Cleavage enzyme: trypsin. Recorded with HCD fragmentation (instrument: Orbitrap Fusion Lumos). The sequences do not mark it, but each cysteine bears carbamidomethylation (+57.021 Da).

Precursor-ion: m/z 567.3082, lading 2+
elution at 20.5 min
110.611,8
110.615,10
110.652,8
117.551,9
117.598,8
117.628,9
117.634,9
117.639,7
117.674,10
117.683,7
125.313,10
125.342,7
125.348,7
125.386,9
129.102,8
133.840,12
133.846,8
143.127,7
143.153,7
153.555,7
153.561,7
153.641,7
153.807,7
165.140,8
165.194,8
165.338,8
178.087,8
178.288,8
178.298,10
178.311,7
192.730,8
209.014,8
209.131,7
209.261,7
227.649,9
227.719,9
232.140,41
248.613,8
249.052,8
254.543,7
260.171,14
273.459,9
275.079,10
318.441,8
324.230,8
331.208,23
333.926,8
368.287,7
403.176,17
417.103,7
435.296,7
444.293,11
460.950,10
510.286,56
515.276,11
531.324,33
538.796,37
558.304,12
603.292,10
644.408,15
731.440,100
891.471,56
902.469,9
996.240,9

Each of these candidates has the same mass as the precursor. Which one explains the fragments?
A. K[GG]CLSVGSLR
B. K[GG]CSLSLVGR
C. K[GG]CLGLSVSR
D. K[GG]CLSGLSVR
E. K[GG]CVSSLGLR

The peptide is K[GG]CSLSLVGR (B). Matching the b and y ions to the spectrum gives 5 for A, 10 for B, 3 for C, 5 for D and 3 for E.

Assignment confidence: 99%
Ions assigned: y2 (232.140), y3 (331.208), b2 (403.176), y4 (444.293), y5 (531.324), precursor-H2O(2+) (558.304), b4 (603.292), y6 (644.408), y7 (731.440), y8 (891.471), b7 (902.469)